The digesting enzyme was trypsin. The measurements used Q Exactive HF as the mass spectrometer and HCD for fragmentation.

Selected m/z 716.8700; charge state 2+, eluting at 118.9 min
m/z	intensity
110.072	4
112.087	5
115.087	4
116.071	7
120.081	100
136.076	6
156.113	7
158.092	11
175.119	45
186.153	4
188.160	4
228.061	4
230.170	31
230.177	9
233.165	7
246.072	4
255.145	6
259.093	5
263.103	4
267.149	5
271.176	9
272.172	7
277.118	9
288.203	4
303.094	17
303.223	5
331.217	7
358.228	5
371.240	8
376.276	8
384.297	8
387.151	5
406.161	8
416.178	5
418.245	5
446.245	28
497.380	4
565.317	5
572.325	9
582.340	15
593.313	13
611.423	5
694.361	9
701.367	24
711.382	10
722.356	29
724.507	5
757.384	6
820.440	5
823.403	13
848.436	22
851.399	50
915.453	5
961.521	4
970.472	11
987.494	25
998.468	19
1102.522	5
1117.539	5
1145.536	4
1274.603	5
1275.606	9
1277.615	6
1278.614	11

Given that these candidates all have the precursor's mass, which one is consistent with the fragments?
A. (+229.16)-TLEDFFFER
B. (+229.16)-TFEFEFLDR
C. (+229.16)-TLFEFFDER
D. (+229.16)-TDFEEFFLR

Choose D, (+229.16)-TDFEEFFLR.

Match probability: 0.99
Fragment matches: 112.087 is immonium R-NH3, 120.081 is immonium F, 158.092 is y1-NH3, 175.119 is y1, 230.170 is cleaved tag, 259.093 is int EE, 263.103 is int DF, 271.176 is y2-NH3, 277.118 is int FE, 288.203 is y2, 303.223 is a1, 331.217 is b1, 406.161 is int FEE, 446.245 is b2, 565.317 is a3, 582.340 is y4, 593.313 is b3, 694.361 is y5-NH3, 711.382 is y5, 722.356 is b4, 823.403 is y6-NH3, 851.399 is b5, 970.472 is y7-NH3, 987.494 is y7, 998.468 is b6, 1102.522 is y8, 1117.539 is a7, 1145.536 is b7